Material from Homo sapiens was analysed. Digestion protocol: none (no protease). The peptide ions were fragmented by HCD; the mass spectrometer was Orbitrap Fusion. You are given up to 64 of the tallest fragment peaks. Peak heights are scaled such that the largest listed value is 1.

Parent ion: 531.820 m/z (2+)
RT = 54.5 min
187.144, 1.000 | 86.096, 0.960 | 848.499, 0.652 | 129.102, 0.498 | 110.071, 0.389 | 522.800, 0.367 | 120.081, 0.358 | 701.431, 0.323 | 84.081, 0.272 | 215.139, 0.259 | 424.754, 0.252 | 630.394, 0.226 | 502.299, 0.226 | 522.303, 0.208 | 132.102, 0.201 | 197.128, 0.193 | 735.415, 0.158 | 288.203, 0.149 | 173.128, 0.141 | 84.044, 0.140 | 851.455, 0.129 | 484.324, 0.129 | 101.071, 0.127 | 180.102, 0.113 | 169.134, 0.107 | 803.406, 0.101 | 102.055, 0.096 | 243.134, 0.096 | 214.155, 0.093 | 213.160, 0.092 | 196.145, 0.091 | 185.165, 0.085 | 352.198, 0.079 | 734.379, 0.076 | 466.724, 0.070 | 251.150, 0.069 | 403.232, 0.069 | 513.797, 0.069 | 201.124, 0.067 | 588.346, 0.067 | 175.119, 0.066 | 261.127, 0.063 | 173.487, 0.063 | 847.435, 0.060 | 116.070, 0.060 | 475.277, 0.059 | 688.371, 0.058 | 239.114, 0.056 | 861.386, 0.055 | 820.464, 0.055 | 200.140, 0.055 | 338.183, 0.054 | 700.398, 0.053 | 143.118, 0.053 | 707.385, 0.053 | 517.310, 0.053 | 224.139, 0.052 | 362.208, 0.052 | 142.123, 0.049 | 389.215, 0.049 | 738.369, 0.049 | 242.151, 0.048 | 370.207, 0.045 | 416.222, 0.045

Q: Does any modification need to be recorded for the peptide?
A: No, there is none to report.

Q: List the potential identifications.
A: TIFAKVDRL (99%)

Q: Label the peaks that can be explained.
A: 84.081 imm. K-NH3, 86.096 imm. L/I, 120.081 imm. F, 132.102 y1, 187.144 a2, 197.128 b2-H2O, 200.140 AK internal, 215.139 b2, 288.203 y2, 362.208 b3, 403.232 y3, 424.754 y7++, 502.299 y4, 630.394 y5, 701.431 y6, 848.499 y7

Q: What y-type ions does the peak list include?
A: y1, y2, y3, y4, y5, y6 and y7.